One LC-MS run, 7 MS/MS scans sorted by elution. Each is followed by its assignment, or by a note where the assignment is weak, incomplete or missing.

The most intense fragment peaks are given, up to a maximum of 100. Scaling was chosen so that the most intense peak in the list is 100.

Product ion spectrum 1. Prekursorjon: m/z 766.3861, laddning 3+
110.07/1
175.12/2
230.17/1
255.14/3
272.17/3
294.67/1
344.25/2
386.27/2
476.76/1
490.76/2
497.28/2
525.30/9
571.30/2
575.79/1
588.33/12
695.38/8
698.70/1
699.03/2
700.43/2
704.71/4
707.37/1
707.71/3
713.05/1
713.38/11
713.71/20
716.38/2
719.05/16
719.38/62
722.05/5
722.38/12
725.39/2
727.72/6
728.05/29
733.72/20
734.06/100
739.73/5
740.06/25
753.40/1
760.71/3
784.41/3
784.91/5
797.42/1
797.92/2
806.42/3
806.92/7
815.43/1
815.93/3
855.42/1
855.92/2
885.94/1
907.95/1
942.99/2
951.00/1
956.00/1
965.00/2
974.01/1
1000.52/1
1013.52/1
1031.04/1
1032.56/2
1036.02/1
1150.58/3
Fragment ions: 110.07 (imm(H)) | 175.12 (y1) | 230.17 (cleaved tag) | 255.14 (y2-17) | 272.17 (y2) | 294.67 (b3^2) | 386.27 (b1) | 497.28 (y4) | 525.30 (y9^2) | 571.30 (b3-17) | 575.79 (b9-98^2) | 588.33 (b3) | 695.38 (y6) | 733.72 (precursor-98^3) | 760.71 (precursor-17^3) | 806.42 (y15-98^2) | 855.42 (y15^2) | 855.92 (y15^2 M+1) | 1032.56 (y9-17) | 1150.58 (b9-98)
Suggested sequence: [+229.1629]-RSN[+0.9840]GPT[+79.9663]HTSPTRPTPQPR [0.90]
Formula: C90[13C]4H155N31[15N]O33P
Theoretical neutral mass: 2296.1276 Da
Precursor error: +3.8 ppm
Protein: Palmdelphin (Palmd, Q9JHU2)

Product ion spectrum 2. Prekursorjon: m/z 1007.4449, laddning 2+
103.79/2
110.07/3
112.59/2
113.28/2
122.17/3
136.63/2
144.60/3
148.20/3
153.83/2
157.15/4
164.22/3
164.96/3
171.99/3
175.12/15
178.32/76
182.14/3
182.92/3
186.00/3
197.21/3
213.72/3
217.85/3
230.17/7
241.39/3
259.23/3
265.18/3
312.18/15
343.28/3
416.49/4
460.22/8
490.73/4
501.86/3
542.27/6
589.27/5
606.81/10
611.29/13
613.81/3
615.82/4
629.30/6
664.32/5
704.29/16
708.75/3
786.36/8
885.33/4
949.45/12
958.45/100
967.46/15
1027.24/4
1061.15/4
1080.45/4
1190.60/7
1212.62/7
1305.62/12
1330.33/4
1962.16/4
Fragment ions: 110.07 (imm(H)) | 175.12 (y1) | 230.17 (cleaved tag) | 312.18 (y2) | 460.22 (b2) | 542.27 (y4) | 589.27 (b3) | 606.81 (y8-98^2) | 611.29 (y5-98) | 664.32 (y9-98^2) | 704.29 (b4) | 786.36 (y11-98^2) | 958.45 (precursor-98^2) | 1190.60 (b6) | 1212.62 (y8-98) | 1305.62 (b7)
Suggested sequence: [+229.1629]-DDEDK[+229.1629]EDS[+79.9663]TEHR [0.95]
Formula: C72[13C]8H127N20[15N]2O36P
Theoretical neutral mass: 2012.8730 Da
Precursor error: +1.1 ppm
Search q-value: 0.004
Protein: Histidine-rich calcium-binding protein (Hrc, Q9WVE4)

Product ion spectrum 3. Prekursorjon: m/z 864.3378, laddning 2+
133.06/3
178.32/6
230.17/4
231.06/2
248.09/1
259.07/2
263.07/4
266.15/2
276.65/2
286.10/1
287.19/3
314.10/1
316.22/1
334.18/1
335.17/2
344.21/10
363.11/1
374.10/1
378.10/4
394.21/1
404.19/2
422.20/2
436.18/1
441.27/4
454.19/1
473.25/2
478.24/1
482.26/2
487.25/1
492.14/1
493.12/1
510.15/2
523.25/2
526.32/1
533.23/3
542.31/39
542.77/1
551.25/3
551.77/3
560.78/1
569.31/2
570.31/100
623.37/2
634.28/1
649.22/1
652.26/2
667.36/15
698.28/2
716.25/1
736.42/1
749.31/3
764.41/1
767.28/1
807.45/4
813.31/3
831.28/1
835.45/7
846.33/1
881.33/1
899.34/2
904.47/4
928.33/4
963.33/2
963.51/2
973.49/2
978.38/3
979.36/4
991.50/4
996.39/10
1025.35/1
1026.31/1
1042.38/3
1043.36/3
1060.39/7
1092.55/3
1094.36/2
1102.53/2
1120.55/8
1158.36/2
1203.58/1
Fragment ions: 133.06 (y1) | 230.17 (cleaved tag) | 231.06 (y2-17) | 248.09 (y2) | 263.07 (internal M[+15.9949]D) | 266.15 (internal PPA) | 287.19 (b1) | 316.22 (a2) | 344.21 (b2) | 363.11 (y3) | 378.10 (internal M[+15.9949]DD) | 441.27 (b3) | 492.14 (y4-18) | 493.12 (y4-17) | 510.15 (y4) | 542.31 (a4) | 570.31 (b4) | 649.22 (internal PPAS[+79.9663]SE) | 667.36 (b5) | 736.42 (a6) | 764.41 (b6) | 807.45 (a7) | 835.45 (b7) | 904.47 (b8-98) | 963.33 (y9-98) | 991.50 (b9-98) | 1060.39 (y10-98) | 1094.36 (y10-64) | 1120.55 (b10-98) | 1158.36 (y10)
Suggested sequence: [+229.1629]-GGPEPPAS[+79.9663]SEM[+15.9949]DDN [0.60]; alternatively [+229.1629]-GGPEPPASS[+79.9663]EM[+15.9949]DDN [0.35]
Protein: Fibrillin-1 (Fbn1, Q61554)

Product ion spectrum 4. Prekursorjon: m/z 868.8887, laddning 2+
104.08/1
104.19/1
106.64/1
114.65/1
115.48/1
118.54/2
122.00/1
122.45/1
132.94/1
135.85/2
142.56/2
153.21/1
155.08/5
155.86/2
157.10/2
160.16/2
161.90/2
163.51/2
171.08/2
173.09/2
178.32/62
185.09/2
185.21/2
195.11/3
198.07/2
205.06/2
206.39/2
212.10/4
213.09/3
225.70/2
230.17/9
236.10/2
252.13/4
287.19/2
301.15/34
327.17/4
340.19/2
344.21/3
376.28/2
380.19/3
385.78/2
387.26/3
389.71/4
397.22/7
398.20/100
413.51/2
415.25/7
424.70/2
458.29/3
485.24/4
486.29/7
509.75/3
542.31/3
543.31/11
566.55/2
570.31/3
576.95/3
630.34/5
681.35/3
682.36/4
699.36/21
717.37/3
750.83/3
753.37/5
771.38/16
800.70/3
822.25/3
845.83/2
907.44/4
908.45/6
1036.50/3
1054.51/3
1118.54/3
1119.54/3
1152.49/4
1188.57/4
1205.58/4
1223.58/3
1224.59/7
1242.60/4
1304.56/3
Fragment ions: 155.08 (internal PG) | 157.10 (internal SP-28) | 185.09 (internal SP) | 195.11 (internal PP) | 212.10 (internal PGG) | 230.17 (cleaved tag) | 252.13 (internal PPG) | 287.19 (b1) | 301.15 (y4) | 344.21 (b2) | 387.26 (a3) | 398.20 (y5) | 415.25 (b3) | 458.29 (a4) | 485.24 (y6) | 486.29 (b4) | 543.31 (b5) | 630.34 (b6) | 699.36 (b7-18) | 717.37 (b7)
Suggested sequence: [+229.1629]-GGAAGSSPEQT[+79.9663]SPPGGA [0.50]; alternatively [+229.1629]-GGAAGSSPEQTS[+79.9663]PPGGA [0.45]
Protein: non-specific serine/threonine protein kinase (Mapkapk2, A0A4P3APB9)

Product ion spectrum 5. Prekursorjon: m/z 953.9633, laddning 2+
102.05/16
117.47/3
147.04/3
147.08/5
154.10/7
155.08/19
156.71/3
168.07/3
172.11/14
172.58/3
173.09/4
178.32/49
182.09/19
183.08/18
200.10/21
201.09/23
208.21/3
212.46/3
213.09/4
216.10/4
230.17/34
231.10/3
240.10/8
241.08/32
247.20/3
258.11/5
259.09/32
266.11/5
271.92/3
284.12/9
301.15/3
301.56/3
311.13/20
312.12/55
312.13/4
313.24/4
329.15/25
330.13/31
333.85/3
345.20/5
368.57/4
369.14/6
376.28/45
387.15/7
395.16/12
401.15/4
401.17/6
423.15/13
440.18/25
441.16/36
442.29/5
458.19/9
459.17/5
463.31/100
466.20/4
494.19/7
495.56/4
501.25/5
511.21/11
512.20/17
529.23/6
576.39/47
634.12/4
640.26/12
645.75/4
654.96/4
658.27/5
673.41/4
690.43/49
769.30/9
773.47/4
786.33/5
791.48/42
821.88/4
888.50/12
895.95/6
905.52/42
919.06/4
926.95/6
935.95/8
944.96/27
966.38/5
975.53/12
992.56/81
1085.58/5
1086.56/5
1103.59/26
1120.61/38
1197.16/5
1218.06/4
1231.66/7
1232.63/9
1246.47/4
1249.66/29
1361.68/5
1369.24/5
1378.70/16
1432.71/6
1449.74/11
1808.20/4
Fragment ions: 102.05 (imm(E)) | 172.11 (a2) | 173.09 (internal AE-28) | 182.09 (b2-18) | 183.08 (b2-17) | 200.10 (b2) | 201.09 (internal AE) | 216.10 (internal QS) | 230.17 (cleaved tag) | 231.10 (internal EE-28) | 240.10 (internal EQ-18) | 241.08 (internal EE-18) | 258.11 (internal EQ) | 259.09 (internal EE) | 301.15 (a3) | 311.13 (b3-18) | 312.12 (b3-17) | 329.15 (b3) | 330.13 (internal AEE) | 369.14 (internal EEQ-18) | 376.28 (y1) | 387.15 (internal EEQ) | 401.17 (internal AEEA) | 440.18 (b4-18) | 441.16 (b4-17) | 458.19 (b4) | 459.17 (internal EEAE) | 463.31 (y2) | 511.21 (b5-18) | 512.20 (b5-17) | 529.23 (b5) | 576.39 (y3) | 640.26 (b6-18) | 658.27 (b6) | 673.41 (y4-17) | 690.43 (y4) | 769.30 (b7-18) | 773.47 (y5-18) | 791.48 (y5) | 888.50 (y6-17) | 905.52 (y6) | 944.96 (precursor-18^2) | 975.53 (y7-17) | 992.56 (y7) | 1103.59 (y8-17) | 1120.61 (y8) | 1231.66 (y9-18) | 1232.63 (y9-17) | 1249.66 (y9) | 1361.68 (y10-17) | 1378.70 (y10) | 1432.71 (y11-17) | 1449.74 (y11)
Suggested sequence: QAEEAEEQSNTNLSK[+229.1629] [0.99]
Formula: C74[13C]4H128N21[15N]O33
Theoretical neutral mass: 1905.9119 Da
Precursor error: +0.1 ppm
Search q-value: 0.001
Protein: Myosin-2 (Myh2, G3UW82)

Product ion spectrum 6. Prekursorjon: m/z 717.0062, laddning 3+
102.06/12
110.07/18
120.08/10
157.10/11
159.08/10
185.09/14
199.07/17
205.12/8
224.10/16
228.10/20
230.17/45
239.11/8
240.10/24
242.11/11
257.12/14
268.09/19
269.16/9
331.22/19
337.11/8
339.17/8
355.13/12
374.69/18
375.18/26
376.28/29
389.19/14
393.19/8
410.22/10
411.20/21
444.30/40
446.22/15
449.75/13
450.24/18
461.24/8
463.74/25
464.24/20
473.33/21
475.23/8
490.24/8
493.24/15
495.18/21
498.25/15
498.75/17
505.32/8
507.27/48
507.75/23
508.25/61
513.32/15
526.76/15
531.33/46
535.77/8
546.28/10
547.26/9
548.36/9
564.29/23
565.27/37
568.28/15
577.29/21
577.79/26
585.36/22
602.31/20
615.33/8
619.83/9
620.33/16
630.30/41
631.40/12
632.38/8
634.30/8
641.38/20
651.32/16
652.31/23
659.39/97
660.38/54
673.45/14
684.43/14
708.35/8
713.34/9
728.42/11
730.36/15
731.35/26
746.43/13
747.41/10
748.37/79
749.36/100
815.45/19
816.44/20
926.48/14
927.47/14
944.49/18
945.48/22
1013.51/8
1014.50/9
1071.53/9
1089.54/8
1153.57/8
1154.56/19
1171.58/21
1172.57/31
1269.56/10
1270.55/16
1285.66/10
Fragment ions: 102.06 (y1-18) | 110.07 (imm(H)) | 224.10 (internal PSG-18) | 230.17 (cleaved tag) | 239.11 (y2-18) | 242.11 (internal PSG) | 257.12 (y2) | 331.22 (b1) | 339.17 (internal PSGP) | 375.18 (y8^2) | 389.19 (internal PPGH) | 393.19 (y4-18) | 411.20 (y4) | 444.30 (b2) | 490.24 (y5-18) | 493.24 (internal PSGPPG) | 508.25 (y5) | 513.32 (b3-18) | 531.33 (b3) | 547.26 (y6-18) | 565.27 (y6) | 631.40 (a4) | 634.30 (y7-18) | 641.38 (b4-18) | 652.31 (y7) | 659.39 (b4) | 728.42 (b5-18) | 731.35 (y8-18) | 746.43 (b5) | 749.36 (y8) | 815.45 (b6-98) | 944.49 (b7-98) | 945.48 (y10-18) | 1089.54 (y12-18) | 1269.56 (b10-18) | 1270.55 (b10-17)
Suggested sequence: [+229.1629]-TLSQSS[+79.9663]ESGTLPSGPPGHT [0.45]; alternatively [+229.1629]-TLSQSSES[+79.9663]GTLPSGPPGHT [0.40]; alternatively [+229.1629]-TLSQSSESGT[+79.9663]LPSGPPGHT [0.10]
Protein: Protein NDRG2 (Ndrg2, Q9QYG0)

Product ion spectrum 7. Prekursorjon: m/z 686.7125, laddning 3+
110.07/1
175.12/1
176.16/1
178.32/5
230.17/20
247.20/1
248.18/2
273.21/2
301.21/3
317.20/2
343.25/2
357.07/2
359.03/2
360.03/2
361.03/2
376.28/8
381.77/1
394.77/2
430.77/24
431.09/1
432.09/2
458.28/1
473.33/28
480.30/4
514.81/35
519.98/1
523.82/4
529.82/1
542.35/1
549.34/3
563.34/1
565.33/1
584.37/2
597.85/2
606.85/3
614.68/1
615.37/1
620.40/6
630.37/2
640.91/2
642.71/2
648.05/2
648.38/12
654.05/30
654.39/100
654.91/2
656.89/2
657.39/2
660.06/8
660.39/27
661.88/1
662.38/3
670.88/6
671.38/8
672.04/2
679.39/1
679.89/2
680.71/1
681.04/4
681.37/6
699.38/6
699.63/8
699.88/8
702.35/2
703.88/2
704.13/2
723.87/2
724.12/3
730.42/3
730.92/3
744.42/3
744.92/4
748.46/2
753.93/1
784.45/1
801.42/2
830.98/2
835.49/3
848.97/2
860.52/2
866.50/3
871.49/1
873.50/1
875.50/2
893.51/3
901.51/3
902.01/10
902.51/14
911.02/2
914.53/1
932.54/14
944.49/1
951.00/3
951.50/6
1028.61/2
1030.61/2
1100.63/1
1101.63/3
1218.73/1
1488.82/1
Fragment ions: 230.17 (cleaved tag) | 273.21 (a1) | 301.21 (b1) | 376.28 (y1) | 430.77 (b4^2) | 473.33 (y2) | 480.30 (b5^2) | 514.81 (b6-98^2) | 563.34 (b7-98^2) | 606.85 (b8-98^2) | 620.40 (y3) | 654.05 (precursor-98^3) | 670.88 (b9-98^2) | 671.38 (b9-98^2 M+1) | 680.71 (precursor-18^3) | 681.04 (precursor-17^3) | 744.42 (b10-98^2) | 744.92 (b10-98^2 M+1) | 748.46 (y4) | 835.49 (y5) | 860.52 (b4) | 914.53 (y6-18) | 932.54 (y6) | 1028.61 (b6-98) | 1100.63 (y8-98)
Suggested sequence: [+229.1629]-ASK[+229.1629]DVS[+79.9663]PSQFPK[+229.1629] [0.99]
Formula: C81[13C]12H152N18[15N]3O28P
Theoretical neutral mass: 2057.1167 Da
Precursor error: -0.5 ppm
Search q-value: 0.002
Protein: Nascent polypeptide-associated complex subunit alpha, muscle-specific form (Naca, P70670)

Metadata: Sample species: Mus musculus. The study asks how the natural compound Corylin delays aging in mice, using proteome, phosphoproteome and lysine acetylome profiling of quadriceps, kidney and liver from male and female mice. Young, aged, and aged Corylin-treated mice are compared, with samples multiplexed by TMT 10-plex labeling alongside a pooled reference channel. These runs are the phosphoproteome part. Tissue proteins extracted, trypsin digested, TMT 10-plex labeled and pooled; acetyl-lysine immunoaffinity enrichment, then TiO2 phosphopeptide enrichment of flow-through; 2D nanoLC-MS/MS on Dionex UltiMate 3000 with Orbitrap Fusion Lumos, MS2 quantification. The sample: strain: C57BL/6J; material: quadriceps muscle; extract: TiO2 phosphopeptide enrichment (acetyl-lysine flow-through); sex: male; mixed groups: young, aged, aged + Corylin, pooled reference. Enzyme: trypsin. The measurements were made on Orbitrap Fusion Lumos.